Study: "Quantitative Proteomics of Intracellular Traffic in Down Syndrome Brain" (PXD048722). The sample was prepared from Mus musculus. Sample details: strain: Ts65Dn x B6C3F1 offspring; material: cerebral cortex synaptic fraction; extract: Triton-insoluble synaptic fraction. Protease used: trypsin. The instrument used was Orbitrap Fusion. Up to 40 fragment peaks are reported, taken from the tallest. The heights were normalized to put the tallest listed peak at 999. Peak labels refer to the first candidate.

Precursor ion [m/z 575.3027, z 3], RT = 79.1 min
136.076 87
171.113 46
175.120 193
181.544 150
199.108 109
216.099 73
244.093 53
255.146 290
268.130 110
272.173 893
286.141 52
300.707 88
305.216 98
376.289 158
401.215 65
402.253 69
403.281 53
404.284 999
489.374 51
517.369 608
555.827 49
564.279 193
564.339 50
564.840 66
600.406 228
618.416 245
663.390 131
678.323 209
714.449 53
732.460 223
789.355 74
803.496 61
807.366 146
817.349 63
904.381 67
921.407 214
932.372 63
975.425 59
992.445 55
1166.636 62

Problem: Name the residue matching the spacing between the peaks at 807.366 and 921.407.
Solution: Observed 114.041, residue mass 114.043, matched to asparagine (N).

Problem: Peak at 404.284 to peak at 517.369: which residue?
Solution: Spacing 113.085 -> leucine or isoleucine (L/I), residue mass 113.084.

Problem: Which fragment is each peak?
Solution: y1 (175.120) | y2 (272.173) | y3 (401.215) | y4 (564.279) | y5 (678.323) | y6 (807.366) | y7 (921.407) | y8 (992.445) | b1 (404.284) | b2 (517.369) | b3 (618.416) | b4 (732.460) | b5 (803.496) | y2-NH3 (255.146) | y6-H2O (789.355) | y7-NH3 (904.381) | y8-NH3 (975.425) | b3-H2O (600.406) | b4-H2O (714.449) | a1 (376.289) | a2 (489.374) | int(TN) (216.099) | int(NE) (244.093) | immonium Y (136.076) | tag ion (305.216)

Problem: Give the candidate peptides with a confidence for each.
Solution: [+304.2071]-VITNANENYEPR (very high, 99%)